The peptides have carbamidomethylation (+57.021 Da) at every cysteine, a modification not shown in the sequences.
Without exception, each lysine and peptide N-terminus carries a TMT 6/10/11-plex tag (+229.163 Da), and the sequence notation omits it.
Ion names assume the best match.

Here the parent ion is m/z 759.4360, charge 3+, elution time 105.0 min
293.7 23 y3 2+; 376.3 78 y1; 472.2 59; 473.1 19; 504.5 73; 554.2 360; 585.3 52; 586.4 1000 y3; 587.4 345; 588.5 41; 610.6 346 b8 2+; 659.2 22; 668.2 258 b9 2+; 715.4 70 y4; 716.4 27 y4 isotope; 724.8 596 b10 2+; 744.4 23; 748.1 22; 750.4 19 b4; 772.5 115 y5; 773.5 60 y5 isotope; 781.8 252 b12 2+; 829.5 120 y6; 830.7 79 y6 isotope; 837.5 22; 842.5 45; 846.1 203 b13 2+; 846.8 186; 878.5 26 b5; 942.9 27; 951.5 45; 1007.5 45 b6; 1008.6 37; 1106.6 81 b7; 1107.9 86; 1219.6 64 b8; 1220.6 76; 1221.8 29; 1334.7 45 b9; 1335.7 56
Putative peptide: PFIYQEVIDLGGEPIK
Posterior probability: 99%
Share of listed intensity explained: 68%
Bond coverage: 11 of 15

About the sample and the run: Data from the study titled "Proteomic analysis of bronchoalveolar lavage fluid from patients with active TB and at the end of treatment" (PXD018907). Origin (species): Homo sapiens. Recorded for this sample: material: bronchoalveolar lavage fluid supernatant; mixed groups: active TB pretreatment and end of treatment in one TMT set; extract: albumin and IgG depleted, C18 StageTip fractionated peptides; fraction: fraction 7. The proteins underwent trypsin digestion. Run on Orbitrap Fusion Lumos, fragmented with CID. Low-resolution MS/MS; allow 0.5 m/z on fragment masses.